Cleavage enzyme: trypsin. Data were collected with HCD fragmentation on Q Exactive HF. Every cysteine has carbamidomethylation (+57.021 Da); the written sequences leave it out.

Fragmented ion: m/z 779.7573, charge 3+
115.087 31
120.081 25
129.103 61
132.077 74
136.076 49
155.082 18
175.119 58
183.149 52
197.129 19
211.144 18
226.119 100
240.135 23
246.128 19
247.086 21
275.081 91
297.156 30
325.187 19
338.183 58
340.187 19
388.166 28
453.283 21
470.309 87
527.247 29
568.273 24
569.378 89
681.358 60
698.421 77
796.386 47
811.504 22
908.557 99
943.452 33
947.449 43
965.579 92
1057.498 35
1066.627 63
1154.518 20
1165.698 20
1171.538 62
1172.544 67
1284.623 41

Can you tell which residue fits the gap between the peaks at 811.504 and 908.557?
The residue matching the gap of 97.053 is proline (P), residue mass 97.053.

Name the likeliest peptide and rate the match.
YEKPQTEAPQVTGPIEVPVVR
Chance of being right: 0.99
Also possible: none

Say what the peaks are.
imm. Y (136.08), int GP (155.08), y1 (175.12), int PI-CO (183.15), int VP (197.13), int PI (211.14), int PQ (226.12), int APQ (297.16), int PQV (325.19), int PIE (340.19), y4-NH3 (453.28), y4 (470.31), int PQTEA (527.25), y5 (569.38), y6 (698.42), y7 (811.50), y8 (908.56), b8 (947.45), y9 (965.58), y10 (1066.63), y11 (1165.70)